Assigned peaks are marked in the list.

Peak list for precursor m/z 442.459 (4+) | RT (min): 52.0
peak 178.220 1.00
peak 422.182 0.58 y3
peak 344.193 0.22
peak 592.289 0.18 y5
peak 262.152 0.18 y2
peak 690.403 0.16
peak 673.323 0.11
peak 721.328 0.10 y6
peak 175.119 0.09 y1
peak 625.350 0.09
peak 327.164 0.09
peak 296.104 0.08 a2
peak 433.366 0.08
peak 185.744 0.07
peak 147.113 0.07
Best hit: C(cam)YVHIMK(gg)EGLC(cam)SR, very strong, 99%
Mods: carbamidomethylation on C1, a diglycine remnant of ubiquitin on K7 and carbamidomethylation on C11 | Monoisotopic mass: 1765.8062 Da | Share of listed intensity explained: 39% | Bond coverage: 5 of 12 | Protein's organism: Homo sapiens | Observed mass: 1765.807 Da | Order not shown by the fragments: C1-K7, G9-L10

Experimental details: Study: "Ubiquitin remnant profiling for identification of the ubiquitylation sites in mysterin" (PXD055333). Sample source (organism): Homo sapiens. Conditions of this sample: strain: HEK293T; material: cells; genotype: mysterin RING finger mutant (H4014N) overexpression; extract: K-ε-GG ubiquitin remnant peptide enrichment. Proteolysis was carried out with trypsin. These are HCD spectra acquired on Orbitrap Fusion Lumos.